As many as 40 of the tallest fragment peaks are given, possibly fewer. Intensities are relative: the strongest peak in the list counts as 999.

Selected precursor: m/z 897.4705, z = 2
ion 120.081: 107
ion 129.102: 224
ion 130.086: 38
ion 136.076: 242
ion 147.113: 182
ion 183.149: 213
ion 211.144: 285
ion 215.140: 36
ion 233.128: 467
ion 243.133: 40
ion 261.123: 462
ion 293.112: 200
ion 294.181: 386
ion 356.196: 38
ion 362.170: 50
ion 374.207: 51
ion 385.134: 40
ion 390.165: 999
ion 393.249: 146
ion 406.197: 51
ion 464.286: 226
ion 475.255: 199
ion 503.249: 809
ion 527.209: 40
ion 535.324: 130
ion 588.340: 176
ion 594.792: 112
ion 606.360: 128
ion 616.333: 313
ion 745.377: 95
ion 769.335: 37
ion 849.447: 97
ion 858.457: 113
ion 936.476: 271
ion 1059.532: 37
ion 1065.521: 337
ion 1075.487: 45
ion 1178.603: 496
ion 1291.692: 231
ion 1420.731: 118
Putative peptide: IPYEILESNEAAAVFK, probability 99%
Modifications: none
Molecular formula: C83H128N18O26
Theoretical neutral mass: 1792.9247 Da
Intensity explained: 96%
Bond coverage: 14 of 15
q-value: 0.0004
Neutral mass: 1792.926 Da
Stretches of unproven order: I1-P2
What each peak is: 120.08 = imm(F); 129.10 = y1-H2O; 130.09 = y1-NH3; 136.08 = imm(Y); 147.11 = y1; 183.15 = a2; 211.14 = b2; 215.14 = int(EI-CO); 233.13 = int(PY-CO); 243.13 = int(EI); 261.12 = int(PY); 293.11 = int(YE); 294.18 = y2; 356.20 = b3-H2O; 374.21 = b3; 390.17 = int(PYE); 393.25 = y3; 406.20 = int(YEI); 464.29 = y4; 475.26 = a4; 503.25 = b4; 535.32 = y5; 588.34 = a5; 606.36 = y6; 616.33 = b5; 745.38 = int(PYEILE); 849.45 = y8; 858.46 = b7; 936.48 = y9; 1059.53 = b9; 1065.52 = y10; 1178.60 = y11; 1291.69 = y12; 1420.73 = y13

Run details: Digested with trypsin. Instrument: Orbitrap Fusion.